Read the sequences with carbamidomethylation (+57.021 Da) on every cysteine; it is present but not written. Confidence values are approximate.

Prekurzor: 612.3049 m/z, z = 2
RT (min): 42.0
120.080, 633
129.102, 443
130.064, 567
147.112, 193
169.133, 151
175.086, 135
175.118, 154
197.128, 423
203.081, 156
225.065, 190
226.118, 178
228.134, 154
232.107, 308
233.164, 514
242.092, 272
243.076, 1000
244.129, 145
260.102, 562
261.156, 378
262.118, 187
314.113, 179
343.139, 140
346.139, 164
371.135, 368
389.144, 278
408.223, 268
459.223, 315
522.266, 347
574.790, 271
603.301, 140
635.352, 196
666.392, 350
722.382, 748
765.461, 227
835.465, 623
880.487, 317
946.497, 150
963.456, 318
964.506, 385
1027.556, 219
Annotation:
147.11,y1
261.16,y2
408.22,y3
522.27,y4
635.35,y5
722.38,y6
835.47,y7
964.51,y8
260.10,b2
389.14,b3
963.46,b8
129.10,y1-H2O
244.13,y2-NH3
946.50,y8-H2O
574.79,y9-H2O++
242.09,b2-H2O
371.14,b3-H2O
232.11,a2
603.30,parent-H2O++
228.13,internal LN
262.12,internal NF
120.08,immonium F
Ranked matches: {"GW[Oxidation]ELSLNFNK": "75%"}

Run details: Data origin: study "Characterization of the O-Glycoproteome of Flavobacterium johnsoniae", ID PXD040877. The biological material was derived from Flavobacterium johnsoniae UW101. Sample conditions: strain: UW101; extract: SDS-PAGE gel bands, trypsin digest. The proteins had been digested by trypsin. The peptides were measured on Orbitrap Fusion Lumos.